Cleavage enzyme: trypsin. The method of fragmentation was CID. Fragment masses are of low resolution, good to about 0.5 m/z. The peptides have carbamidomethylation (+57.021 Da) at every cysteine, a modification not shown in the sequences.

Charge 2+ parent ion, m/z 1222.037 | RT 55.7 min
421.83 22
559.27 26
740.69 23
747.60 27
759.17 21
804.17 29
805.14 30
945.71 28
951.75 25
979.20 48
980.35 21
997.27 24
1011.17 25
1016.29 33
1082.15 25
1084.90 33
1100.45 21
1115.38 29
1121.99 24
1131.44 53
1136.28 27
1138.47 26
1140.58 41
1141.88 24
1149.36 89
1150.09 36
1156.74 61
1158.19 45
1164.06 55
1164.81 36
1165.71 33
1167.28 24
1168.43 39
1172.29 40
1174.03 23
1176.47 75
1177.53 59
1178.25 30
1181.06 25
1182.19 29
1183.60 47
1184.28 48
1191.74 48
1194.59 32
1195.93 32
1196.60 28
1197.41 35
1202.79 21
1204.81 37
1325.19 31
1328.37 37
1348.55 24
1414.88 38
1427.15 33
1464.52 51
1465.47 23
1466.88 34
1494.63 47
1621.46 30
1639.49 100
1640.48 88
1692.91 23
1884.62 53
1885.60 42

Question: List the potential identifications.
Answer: FIYENHPDVFSDSSMDHFQK, probability 0.99

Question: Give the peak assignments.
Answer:
y4	559.27
b6	804.17
y6	805.14
y16^2	945.71
y8	979.20
y8 iso1	980.35
b17^2	1011.17
b8	1016.29
b18^2	1084.90
b9	1115.38
y11	1328.37
b12	1464.52
b12 iso1	1465.47
y14	1639.49
y14 iso1	1640.48
b16	1884.62
b16 iso1	1885.60

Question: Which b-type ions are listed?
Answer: b6, b8, b9, b12, b16, b17 and b18.

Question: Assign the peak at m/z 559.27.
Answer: m/z 559.27 is assigned as y4, that is, the last 4 residues (HFQK), charge 1+.

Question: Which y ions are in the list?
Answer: y4, y6, y8, y11, y14 and y16.

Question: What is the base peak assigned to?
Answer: m/z 1639.49 is y14: the last 14 residues (PDVFSDSSMDHFQK), charge 1+.